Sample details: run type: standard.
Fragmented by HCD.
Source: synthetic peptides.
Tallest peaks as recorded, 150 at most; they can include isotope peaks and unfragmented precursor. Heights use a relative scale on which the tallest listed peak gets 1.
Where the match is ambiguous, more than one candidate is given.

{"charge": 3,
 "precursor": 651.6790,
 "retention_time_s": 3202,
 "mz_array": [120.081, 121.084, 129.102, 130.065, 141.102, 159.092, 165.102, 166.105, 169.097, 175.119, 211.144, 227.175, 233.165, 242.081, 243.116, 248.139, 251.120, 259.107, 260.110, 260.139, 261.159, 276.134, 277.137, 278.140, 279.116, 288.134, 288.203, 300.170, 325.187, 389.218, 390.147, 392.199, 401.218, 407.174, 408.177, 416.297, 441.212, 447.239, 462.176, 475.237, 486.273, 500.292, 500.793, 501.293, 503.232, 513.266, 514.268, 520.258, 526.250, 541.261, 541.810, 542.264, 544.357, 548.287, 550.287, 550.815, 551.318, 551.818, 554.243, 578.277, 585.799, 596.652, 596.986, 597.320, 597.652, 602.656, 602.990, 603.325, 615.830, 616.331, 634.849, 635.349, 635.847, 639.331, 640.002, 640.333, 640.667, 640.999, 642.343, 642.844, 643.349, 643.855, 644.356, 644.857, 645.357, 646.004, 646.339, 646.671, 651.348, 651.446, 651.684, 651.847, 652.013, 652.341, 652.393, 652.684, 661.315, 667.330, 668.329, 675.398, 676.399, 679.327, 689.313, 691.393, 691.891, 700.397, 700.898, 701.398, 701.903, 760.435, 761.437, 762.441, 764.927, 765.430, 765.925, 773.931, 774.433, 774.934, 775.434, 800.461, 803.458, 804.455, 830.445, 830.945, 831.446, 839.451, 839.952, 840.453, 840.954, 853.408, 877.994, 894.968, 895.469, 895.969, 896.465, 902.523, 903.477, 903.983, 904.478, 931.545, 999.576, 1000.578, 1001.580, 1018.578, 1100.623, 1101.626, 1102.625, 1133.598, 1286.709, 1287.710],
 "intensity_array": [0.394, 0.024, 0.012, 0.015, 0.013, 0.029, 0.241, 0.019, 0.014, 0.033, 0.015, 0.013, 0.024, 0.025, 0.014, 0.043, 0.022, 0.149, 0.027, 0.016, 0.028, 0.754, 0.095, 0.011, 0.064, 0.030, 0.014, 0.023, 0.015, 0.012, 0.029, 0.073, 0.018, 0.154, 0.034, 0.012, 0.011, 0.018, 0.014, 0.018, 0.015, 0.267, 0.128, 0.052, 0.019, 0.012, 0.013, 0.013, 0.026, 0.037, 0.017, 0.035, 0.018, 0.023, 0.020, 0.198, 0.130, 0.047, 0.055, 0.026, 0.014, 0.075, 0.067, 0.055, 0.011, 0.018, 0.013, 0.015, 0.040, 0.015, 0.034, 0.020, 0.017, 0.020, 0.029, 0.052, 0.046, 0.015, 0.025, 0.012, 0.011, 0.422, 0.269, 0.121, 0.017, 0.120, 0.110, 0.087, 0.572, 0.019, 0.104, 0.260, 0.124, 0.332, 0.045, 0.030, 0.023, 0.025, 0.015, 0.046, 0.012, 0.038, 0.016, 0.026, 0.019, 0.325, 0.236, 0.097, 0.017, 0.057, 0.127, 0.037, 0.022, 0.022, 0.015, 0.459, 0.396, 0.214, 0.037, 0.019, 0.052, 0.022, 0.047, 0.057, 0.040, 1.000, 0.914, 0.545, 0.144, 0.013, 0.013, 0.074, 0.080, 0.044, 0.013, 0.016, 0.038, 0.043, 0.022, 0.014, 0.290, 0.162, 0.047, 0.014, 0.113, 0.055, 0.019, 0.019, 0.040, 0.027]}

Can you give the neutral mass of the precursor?
Neutral mass: 1952.015 Da; formula: (m/z − 1.00728) × 3.

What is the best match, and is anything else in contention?
FQMFLWTPVQMQKLR (confidence 0.99)

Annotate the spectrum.
175.119: y1
288.203: y2
416.297: y3
544.357: y4
675.398: y5
803.458: y6
902.523: y7
999.576: y8
500.292: y8 2+
1100.623: y9
550.815: y9 2+
1286.709: y10
643.855: y10 2+
700.397: y11 2+
773.931: y12 2+
839.451: y13 2+
903.477: y14 2+
602.656: y14 3+
276.134: b2
407.174: b3
554.243: b4
667.330: b5
853.408: b6
541.810: y9-H2O 2+
634.849: y10-H2O 2+
691.393: y11-H2O 2+
764.927: y12-H2O 2+
830.445: y13-H2O 2+
830.945: y13-NH3 2+
894.968: y14-NH3 2+
259.107: b2-NH3
390.147: b3-NH3
248.139: a2
526.250: a4
639.331: a5
646.004: precursor-NH3 3+
233.165: FL-CO internal
251.120: MF-CO internal
260.139: WT-CO internal
261.159: FL internal
279.116: MF internal
288.134: WT internal
300.170: LW internal
325.187: PVQ internal
392.199: MFL internal
401.218: LWT internal
447.239: FLW internal
520.258: QMFL internal
548.287: FLWT internal
578.277: MFLW internal
120.081: Imm-F
159.092: Imm-W
121.084: Imm-F isotope
260.110: b2-NH3 isotope
277.137: b2 isotope
278.140: b2 2nd isotope
408.177: b3 isotope
500.793: y8 2+ isotope
501.293: y8 2+ 2nd isotope
551.318: y9 2+ isotope
551.818: y9 2+ 2nd isotope
602.990: y14 3+ isotope
603.325: y14 3+ 2nd isotope
635.349: y10-H2O 2+ isotope
635.847: y10-H2O 2+ 2nd isotope
644.356: y10 2+ isotope
644.857: y10 2+ 2nd isotope
645.357: y10 2+ 3rd isotope
646.339: precursor-NH3 3+ isotope
646.671: precursor-NH3 3+ 2nd isotope
668.329: b5 isotope
676.399: y5 isotope
691.891: y11-H2O 2+ isotope
700.898: y11 2+ isotope
701.398: y11 2+ 2nd isotope
701.903: y11 2+ 3rd isotope
765.430: y12-H2O 2+ isotope
774.433: y12 2+ isotope
774.934: y12 2+ 2nd isotope
775.434: y12 2+ 3rd isotope
804.455: y6 isotope
831.446: y13-NH3 2+ isotope
839.952: y13 2+ isotope
840.453: y13 2+ 2nd isotope
840.954: y13 2+ 3rd isotope
895.469: y14-NH3 2+ isotope
895.969: y14-NH3 2+ 2nd isotope
896.465: y14-NH3 2+ 3rd isotope
903.983: y14 2+ isotope
904.478: y14 2+ 2nd isotope
1000.578: y8 isotope
1001.580: y8 2nd isotope
1101.626: y9 isotope
1102.625: y9 2nd isotope
1287.710: y10 isotope